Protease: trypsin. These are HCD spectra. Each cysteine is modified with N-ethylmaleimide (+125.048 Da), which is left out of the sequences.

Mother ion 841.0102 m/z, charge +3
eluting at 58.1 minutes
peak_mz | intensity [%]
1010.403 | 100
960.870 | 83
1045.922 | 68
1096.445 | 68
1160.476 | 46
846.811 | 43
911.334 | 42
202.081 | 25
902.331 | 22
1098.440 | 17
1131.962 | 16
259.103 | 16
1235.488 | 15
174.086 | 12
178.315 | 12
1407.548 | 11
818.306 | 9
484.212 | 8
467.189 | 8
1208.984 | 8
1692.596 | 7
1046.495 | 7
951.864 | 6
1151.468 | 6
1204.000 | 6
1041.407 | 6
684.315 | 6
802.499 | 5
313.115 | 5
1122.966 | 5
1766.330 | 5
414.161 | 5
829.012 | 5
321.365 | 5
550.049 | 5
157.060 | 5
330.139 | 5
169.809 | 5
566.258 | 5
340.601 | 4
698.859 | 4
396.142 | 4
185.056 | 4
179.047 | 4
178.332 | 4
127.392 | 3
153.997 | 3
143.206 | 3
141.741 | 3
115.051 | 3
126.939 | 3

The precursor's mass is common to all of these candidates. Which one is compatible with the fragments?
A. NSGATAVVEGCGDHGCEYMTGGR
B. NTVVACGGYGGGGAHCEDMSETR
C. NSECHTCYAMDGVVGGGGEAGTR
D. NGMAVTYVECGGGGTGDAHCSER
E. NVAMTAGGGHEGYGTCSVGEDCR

Pick A, NSGATAVVEGCGDHGCEYMTGGR. Count the b and y ions that match: 19 for A, 1 for B, 3 for C, 1 for D and 1 for E.

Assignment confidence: near certain, 99%
Fragment assignments: [(684.315, "y6"), (1041.407, "y8 +CE"), (1098.440, "y9 +G"), (1235.488, "y10 +H"), (1407.548, "y12 +GD"), (818.306, "y13^2 +C"), (1692.596, "y14 +G"), (846.811, "y14^2"), (911.334, "y15^2 +E"), (960.870, "y16^2 +V"), (1010.403, "y17^2 +V"), (1045.922, "y18^2 +A"), (1096.445, "y19^2 +T"), (1131.962, "y20^2 +A"), (1160.476, "y21^2 +G"), (1204.000, "y22^2 +S"), (202.081, "b2 +NS"), (259.103, "b3 +G"), (330.139, "b4 +A"), (902.331, "y15-H2O^2"), (951.864, "y16-H2O^2"), (1122.966, "y20-H2O^2"), (1151.468, "y21-H2O^2"), (185.056, "b2-NH3"), (313.115, "b4-NH3"), (414.161, "b5-NH3"), (484.212, "b6-H2O"), (174.086, "a2"), (115.051, "internal GG")]